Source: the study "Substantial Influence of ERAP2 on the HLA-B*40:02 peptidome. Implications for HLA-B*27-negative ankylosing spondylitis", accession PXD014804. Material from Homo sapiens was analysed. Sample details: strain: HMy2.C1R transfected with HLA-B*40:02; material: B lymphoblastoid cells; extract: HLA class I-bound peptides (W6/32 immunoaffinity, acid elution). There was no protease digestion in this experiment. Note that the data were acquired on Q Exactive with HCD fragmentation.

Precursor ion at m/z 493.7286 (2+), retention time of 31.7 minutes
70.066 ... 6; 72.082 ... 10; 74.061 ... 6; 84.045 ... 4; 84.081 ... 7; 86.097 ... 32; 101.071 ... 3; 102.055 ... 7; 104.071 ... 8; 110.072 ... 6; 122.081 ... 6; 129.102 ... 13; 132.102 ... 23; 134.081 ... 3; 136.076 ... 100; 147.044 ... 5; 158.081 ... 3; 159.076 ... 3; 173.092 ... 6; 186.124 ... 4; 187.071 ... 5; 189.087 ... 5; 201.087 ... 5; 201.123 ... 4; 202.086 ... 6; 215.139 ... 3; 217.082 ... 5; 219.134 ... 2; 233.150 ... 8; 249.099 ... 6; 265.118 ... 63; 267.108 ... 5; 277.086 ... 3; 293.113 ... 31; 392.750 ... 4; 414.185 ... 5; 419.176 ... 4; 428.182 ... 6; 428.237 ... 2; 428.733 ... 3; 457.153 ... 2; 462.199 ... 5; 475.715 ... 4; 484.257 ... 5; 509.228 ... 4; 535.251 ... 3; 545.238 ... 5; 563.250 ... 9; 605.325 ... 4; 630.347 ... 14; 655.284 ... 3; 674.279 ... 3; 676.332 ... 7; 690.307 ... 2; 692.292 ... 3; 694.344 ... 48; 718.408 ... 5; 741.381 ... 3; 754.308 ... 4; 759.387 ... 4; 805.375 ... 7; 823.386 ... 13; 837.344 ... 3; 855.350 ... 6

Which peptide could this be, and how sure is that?
YEGKM[+15.9949]ETL, probability 99%

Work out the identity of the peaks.
* 74.061 = imm(T)
* 84.045 = imm(E-H2O)
* 84.081 = imm(K-NH3)
* 86.097 = imm(L/I)
* 102.055 = imm(E)
* 132.102 = y1
* 136.076 = imm(Y)
* 159.076 = int(EG-CO)
* 186.124 = int(GK)
* 187.071 = int(EG)
* 215.139 = y2-H2O
* 233.150 = y2
* 265.118 = a2
* 277.086 = int(M[+15.9949]E)
* 293.113 = b2
* 419.176 = b7-H2O^2
* 428.182 = b7^2
* 462.199 = int(EGKM[+15.9949])
* 509.228 = y4
* 630.347 = y6-CH4SO
* 676.332 = y6-H2O
* 690.307 = b6-CH4SO
* 694.344 = y6
* 754.308 = b6
* 759.387 = y7-CH4SO
* 805.375 = y7-H2O
* 823.386 = y7
* 837.344 = b7-H2O
* 855.350 = b7

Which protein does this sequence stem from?
E3 ubiquitin-protein ligase CBL (CBL, P22681), residues 102 to 109.

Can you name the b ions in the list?
b2, b6 and b7.

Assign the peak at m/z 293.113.
Assignment for m/z 293.113: b2, i.e. the first 2 residues (YE), charge 1+.

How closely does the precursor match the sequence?
Error 0.0 ppm vs. calculated m/z 493.7286.